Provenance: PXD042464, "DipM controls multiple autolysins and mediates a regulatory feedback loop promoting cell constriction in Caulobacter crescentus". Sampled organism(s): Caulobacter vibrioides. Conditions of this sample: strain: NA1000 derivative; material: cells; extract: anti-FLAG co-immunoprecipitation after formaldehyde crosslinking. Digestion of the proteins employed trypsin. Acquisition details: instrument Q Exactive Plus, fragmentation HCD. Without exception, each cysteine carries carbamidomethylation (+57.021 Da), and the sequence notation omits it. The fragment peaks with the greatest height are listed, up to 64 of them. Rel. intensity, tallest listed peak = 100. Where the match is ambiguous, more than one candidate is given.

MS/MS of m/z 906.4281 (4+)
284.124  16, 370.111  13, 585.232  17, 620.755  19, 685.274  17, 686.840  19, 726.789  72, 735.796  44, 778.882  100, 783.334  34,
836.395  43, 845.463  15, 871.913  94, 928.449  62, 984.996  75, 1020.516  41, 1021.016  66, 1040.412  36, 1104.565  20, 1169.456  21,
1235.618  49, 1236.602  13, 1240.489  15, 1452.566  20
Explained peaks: 845.463 [y7] | 1104.565 [y9] | 1235.618 [y10] | 686.840 [y11^2+] | 778.882 [y13^2+] | 836.395 [y14^2+] | 871.913 [y15^2+] | 928.449 [y16^2+] | 984.996 [y17^2+] | 1020.516 [y18^2+] | 1040.412 [b9] | 1169.456 [b10] | 585.232 [b10^2+] | 1240.489 [b11] | 620.755 [b11^2+] | 685.274 [b12^2+] | 735.796 [b13^2+] | 1452.566 [b13-18] | 726.789 [b13-18^2+] | 783.334 [b14-18^2+] | 284.124 [ADP internal] | 1021.016 [y18^2+ iso1]
Candidate sequences: {"VDEHTEAEEEAETLALLADPSHMQMSELELVR": 0.90}
Formula: C152H244N40O58S2
Calculated mass: 3621.6815 Da
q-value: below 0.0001
Protein: DNA-directed RNA polymerase subunit omega (rpoZ, B8H618)
Position in protein: 74-105
Neutral mass: 3621.683 Da
Order taken from the database: V1-E9, P20-S21, Q24-M25, S26-R32